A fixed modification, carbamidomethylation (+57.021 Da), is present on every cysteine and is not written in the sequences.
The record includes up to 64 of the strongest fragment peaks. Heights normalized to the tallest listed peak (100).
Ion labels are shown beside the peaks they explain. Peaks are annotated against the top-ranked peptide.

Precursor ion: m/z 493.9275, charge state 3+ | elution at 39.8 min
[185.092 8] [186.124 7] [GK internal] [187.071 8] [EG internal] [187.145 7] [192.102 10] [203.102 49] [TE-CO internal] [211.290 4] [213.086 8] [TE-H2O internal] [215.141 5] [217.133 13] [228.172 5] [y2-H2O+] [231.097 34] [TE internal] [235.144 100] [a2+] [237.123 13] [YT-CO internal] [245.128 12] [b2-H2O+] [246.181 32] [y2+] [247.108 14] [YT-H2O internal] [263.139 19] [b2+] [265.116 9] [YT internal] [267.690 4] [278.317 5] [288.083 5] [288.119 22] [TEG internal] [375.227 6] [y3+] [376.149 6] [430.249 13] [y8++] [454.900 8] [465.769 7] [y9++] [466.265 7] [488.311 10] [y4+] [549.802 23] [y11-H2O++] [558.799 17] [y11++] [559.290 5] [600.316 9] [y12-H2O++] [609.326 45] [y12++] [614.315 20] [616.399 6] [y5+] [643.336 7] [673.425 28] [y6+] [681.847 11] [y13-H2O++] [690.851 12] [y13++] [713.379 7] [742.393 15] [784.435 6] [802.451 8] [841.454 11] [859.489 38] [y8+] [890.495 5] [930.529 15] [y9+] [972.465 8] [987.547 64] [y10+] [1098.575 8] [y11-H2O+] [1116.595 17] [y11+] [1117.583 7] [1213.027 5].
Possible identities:
1. VYTEGAGEGKLEVK: 0.99
Modified residues: none | Elemental formula: C65H106N16O23 | Theoretical neutral mass: 1478.7617 Da | Precursor mass error: -0.7 ppm | Share of listed intensity explained: 78% | Cleavages seen: 11 of 13 | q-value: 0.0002 | Protein: Calponin-homology (CH) domain-containing protein (RvY_05566-1, A0A1D1UVH0) | Protein positions: 542-555 | Observed mass: 1478.761 Da | Residues the ladder does not order: G7-E8, V13-K14

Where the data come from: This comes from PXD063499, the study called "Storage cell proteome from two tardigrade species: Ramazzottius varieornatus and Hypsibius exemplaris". Species in the dataset: Ramazzottius varieornatus and Hypsibius exemplaris. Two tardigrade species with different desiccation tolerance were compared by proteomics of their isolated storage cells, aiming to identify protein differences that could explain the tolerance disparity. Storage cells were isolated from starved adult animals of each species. Sample conditions: material: storage cells; treatment: starved 48 h. The enzyme used for digestion was trypsin. Instrument: Orbitrap Exploris 480 (fragmentation by HCD).